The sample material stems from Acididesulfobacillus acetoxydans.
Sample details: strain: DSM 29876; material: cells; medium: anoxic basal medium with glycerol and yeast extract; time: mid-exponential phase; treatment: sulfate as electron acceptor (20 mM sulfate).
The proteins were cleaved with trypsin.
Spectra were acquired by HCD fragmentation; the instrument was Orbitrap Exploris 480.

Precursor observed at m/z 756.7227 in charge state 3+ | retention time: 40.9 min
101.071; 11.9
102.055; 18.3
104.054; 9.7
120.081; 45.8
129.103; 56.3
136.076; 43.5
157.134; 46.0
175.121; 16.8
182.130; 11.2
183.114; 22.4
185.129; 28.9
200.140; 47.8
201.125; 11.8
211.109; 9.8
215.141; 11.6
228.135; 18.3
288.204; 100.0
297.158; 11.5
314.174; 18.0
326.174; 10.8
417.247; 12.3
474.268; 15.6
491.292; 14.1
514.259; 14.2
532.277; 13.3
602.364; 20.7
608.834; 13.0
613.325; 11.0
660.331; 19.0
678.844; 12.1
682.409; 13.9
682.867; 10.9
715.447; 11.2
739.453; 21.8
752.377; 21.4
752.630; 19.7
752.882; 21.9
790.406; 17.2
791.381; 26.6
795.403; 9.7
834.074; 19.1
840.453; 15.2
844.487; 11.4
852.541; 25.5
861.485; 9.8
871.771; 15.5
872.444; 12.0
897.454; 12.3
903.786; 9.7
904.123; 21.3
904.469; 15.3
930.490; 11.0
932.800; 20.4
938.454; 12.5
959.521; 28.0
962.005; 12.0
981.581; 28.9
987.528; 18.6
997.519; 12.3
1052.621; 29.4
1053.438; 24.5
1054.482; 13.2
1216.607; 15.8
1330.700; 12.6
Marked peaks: 417.247 is y4 | 532.277 is y5 | 660.331 is y6 | 791.381 is y7 | 938.454 is y8 | 185.129 is b2 | 739.453 is b7 | 852.541 is b8 | 981.581 is b9 | 491.292 is b9++ | 1052.621 is b10 | 1330.700 is b12 | 129.103 is y1-H2O | 514.259 is y5-H2O | 157.134 is a2 | 314.174 is IEA internal | 101.071 is imm. Q | 102.055 is imm. E | 104.054 is imm. M | 120.081 is imm. F | 136.076 is imm. Y
Top candidate: AILREVGIEAYDFMQDAAQK (98%)
Mods: none
Elemental formula: C100H158N26O32S
Precursor error: +9.1 ppm
Bonds covered: 10 of 19
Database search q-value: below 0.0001
From protein: Succinate--CoA ligase [ADP-forming] subunit beta (sucC, A0A8S0WFY4)
Residues: 345-364
Protein's organism: Acididesulfobacillus acetoxydans
Precursor neutral mass: 2267.146 Da
Order not shown by the fragments: A1-I2, L3-G7, Y11-D12, A17-K20
Likely co-fragmented peptide: QVSPLDDEFAKDVSEFGSLDELKADIR/4 at m/z 756.63, with 175.121 is y1 | 228.135 is b2 | 288.204 is y2 | 474.268 is y4 | 602.364 is y5 | 715.447 is y6 | 959.521 is y8